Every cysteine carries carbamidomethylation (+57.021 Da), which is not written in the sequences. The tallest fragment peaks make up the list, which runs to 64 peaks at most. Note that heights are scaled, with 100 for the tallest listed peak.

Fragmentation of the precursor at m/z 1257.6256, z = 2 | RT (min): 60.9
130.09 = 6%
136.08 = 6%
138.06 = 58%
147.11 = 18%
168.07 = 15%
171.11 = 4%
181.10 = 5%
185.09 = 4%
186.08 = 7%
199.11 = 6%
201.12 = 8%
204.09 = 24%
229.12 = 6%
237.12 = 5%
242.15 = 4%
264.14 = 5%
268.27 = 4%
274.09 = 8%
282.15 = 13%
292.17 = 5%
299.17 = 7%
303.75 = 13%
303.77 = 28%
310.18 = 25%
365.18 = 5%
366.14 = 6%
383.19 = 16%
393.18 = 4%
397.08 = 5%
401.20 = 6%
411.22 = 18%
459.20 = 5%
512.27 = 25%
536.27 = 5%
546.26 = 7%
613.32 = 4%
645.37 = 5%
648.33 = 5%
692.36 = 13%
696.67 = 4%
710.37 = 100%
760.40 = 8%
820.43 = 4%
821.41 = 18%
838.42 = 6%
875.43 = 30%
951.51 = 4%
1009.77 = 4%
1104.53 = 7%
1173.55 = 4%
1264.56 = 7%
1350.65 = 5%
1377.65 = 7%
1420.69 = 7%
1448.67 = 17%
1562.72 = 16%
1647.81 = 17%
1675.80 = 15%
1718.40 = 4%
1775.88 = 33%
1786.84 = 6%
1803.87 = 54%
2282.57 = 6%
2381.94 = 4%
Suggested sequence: DLLFRDDTQCLANLQPTTTYK picked at isotope +1
Chance of being right: 90%
Alternative assignments: none found
Formula: C109H173N29O37S | Monoisotopic mass: 2512.2268 Da | Intensity explained: 66% | Backbone bonds with an ion: 16 of 20 | Observed mass: 2513.237 Da (M+1 peak) | Order not fixed by the main ion series: D1-L2, L3-R5, T8-Q9
Marked peaks: 710.37 -> y6, 1803.87 -> b15, 1775.88 -> a15, 875.43 -> b7, 512.27 -> y4, 310.18 -> y2, 411.22 -> y3, 821.41 -> y7-17, 147.11 -> y1, 1647.81 -> a14, 1448.67 -> b12, 1562.72 -> b13, 1675.80 -> b14, 692.36 -> y6-18, 201.12 -> a2, 760.40 -> b6, 1264.56 -> b10, 1104.53 -> b9, 1420.69 -> a12, 299.17 -> internal-LAN, 1377.65 -> b11, 136.08 -> Imm-Y, 838.42 -> y7, 229.12 -> b2, 1786.84 -> b15-17, 401.20 -> internal-PTTT, 130.09 -> y1-17, 199.11 -> internal-PT, 645.37 -> b5, 292.17 -> y2-18, 459.20 -> internal-CLAN, 181.10 -> internal-PT-18, 951.51 -> y8, 820.43 -> y7-18, 613.32 -> y5, 171.11 -> internal-PT-28, 242.15 -> internal-LQ

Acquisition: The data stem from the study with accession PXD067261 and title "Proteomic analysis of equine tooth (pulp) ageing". The analysed material came from Equus caballus. Label-free proteomics of horse cheek tooth dental pulp to characterise protein changes with ageing and dental disease. Teeth came from mature adult, old healthy and diseased (apical infection) horses, with old healthy teeth as age-matched controls for disease. Experimental condition: material: dental pulp of cheek tooth; extract: guanidine hydrochloride extract. Digestion protease: trypsin. Recorded on Q Exactive HF.